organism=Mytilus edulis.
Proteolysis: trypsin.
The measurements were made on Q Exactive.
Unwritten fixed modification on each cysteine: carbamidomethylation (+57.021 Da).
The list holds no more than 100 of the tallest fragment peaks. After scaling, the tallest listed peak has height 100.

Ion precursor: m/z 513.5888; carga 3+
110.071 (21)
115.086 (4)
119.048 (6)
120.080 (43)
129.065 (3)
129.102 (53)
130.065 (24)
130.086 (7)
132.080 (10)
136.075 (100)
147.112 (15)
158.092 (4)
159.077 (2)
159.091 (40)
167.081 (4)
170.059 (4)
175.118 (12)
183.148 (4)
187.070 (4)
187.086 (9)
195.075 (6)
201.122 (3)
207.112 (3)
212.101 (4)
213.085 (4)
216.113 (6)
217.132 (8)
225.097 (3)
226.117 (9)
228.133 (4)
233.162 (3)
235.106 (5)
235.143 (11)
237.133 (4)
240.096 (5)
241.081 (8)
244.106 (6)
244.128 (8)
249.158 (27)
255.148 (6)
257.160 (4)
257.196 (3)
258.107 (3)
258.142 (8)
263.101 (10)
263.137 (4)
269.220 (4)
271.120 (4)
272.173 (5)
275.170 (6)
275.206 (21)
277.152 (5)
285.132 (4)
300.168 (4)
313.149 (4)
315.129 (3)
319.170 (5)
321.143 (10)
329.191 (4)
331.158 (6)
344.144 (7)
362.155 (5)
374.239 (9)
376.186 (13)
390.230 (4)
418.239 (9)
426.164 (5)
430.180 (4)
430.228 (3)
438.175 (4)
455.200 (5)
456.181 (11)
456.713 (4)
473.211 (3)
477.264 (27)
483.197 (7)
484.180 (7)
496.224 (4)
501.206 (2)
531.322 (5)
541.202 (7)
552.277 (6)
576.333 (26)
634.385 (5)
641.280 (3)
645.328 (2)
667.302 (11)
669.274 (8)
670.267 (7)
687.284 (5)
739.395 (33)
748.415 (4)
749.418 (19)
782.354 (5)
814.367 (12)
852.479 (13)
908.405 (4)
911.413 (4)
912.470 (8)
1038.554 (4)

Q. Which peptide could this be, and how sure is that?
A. QEGWWLYVSDKK
Confidence: 90%
Runners-up: -

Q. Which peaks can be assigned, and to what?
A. {"129.102": "y1-H2O", "130.086": "y1-NH3", "136.075": "imm(Y)", "147.112": "y1", "159.091": "imm(W)", "240.096": "b2-H2O", "241.081": "b2-NH3", "257.196": "y2-H2O", "258.107": "b2", "275.206": "y2", "313.149": "int SDK-H2O", "315.129": "b3", "331.158": "int SDK", "390.230": "y3", "430.228": "int VSDK", "473.211": "a4", "477.264": "y4", "483.197": "b4-H2O", "484.180": "b4-NH3", "501.206": "b4", "576.333": "y5", "669.274": "b5-H2O", "687.284": "b5", "739.395": "y6", "782.354": "b6-H2O", "852.479": "y7", "1038.554": "y8"}

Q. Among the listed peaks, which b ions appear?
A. b2, b3, b4 and b5.

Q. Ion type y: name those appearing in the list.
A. y1, y2, y3, y4, y5, y6, y7 and y8.